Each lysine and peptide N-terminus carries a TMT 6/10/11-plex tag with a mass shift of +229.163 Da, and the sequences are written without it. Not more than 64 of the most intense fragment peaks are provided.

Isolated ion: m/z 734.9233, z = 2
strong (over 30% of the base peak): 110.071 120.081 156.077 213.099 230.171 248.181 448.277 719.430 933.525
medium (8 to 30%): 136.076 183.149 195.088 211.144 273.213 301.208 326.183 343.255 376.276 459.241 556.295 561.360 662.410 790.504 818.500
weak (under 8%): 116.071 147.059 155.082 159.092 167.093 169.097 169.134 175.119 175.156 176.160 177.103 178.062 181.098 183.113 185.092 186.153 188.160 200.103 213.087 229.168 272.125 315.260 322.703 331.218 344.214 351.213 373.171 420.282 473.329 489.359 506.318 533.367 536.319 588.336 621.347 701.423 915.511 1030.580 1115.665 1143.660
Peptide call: AFLTGVDPILGH (confidence 99%)
Mods: only the fixed ones
Calculated mass: 1467.8289 Da
Precursor mass error: +2.2 ppm
Intensity explained: 77%
Bonds covered: 11 of 11
Organism: Homo sapiens
Peptide ends: one end was not made by the enzyme
Stretches of unproven order: none
Explained peaks: 110.071: imm H | 120.081: imm F | 156.077: y1 | 183.149: internal PI-28 | 185.092: internal DP-28 | 195.088: y2-18 | 211.144: internal PI | 213.087: internal DP | 213.099: y2 | 230.171: tag ion | 272.125: internal GVD | 273.213: a1 | 301.208: b1 | 326.183: y3 | 373.171: internal TGVD | 420.282: a2 | 448.277: b2 | 533.367: a3 | 536.319: y5 | 561.360: b3 | 662.410: b4 | 701.423: b5-18 | 719.430: b5 | 790.504: a6 | 818.500: b6 | 915.511: b7-18 | 933.525: b7 | 1030.580: b8 | 1115.665: a9 | 1143.660: b9

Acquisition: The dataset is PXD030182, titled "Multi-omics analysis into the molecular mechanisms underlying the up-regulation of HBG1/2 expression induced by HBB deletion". Sample species: Homo sapiens. Conditions of this sample: strain: HUDEP2; material: cells; mixed conditions: wild type and HBB knockout. Digestion was done with trypsin. Acquisition details: instrument LTQ Orbitrap, fragmentation HCD.